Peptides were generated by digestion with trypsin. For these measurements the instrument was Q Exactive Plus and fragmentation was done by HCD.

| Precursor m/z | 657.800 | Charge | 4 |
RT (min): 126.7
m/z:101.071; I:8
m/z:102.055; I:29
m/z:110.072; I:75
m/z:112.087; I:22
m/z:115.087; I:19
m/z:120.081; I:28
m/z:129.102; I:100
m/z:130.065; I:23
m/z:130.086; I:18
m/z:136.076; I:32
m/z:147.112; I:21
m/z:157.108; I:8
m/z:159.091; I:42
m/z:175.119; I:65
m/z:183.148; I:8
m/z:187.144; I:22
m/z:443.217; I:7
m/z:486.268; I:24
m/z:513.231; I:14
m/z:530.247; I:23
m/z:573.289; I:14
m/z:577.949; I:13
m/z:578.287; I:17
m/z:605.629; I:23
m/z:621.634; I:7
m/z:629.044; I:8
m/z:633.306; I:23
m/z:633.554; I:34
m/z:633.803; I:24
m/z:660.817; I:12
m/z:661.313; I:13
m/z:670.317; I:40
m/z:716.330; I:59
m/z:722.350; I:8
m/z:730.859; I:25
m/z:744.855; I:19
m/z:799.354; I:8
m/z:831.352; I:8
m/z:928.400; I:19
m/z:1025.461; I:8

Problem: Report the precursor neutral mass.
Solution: The value is 2627.171 Da, the product of (m/z − 1.00728) and 4.

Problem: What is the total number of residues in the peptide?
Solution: Its length is 21 residues.

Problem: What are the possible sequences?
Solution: RTLDS[Phospho]DEERPRPAPPDWSHMR (0.95) / RT[Phospho]LDSDEERPRPAPPDWSHMR (0.05)

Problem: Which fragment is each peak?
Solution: immonium E at 102.06 | immonium H at 110.07 | immonium R-NH3 at 112.09 | y1-H2O at 157.11 | immonium W at 159.09 | y1 at 175.12 | y3 at 443.22 | b4 at 486.27 | y8^2+ at 513.23 | y4 at 530.25 | y14^3+ at 577.95 | y14^3+ iso1 at 578.29 | precursor-H3PO4^4+ at 633.31 | precursor-H3PO4^4+ iso1 at 633.55 | precursor-H3PO4^4+ iso2 at 633.80 | b6-H3PO4 at 670.32 | y5 at 716.33 | b7-H3PO4 at 799.35 | y6 at 831.35 | y7 at 928.40 | y8 at 1025.46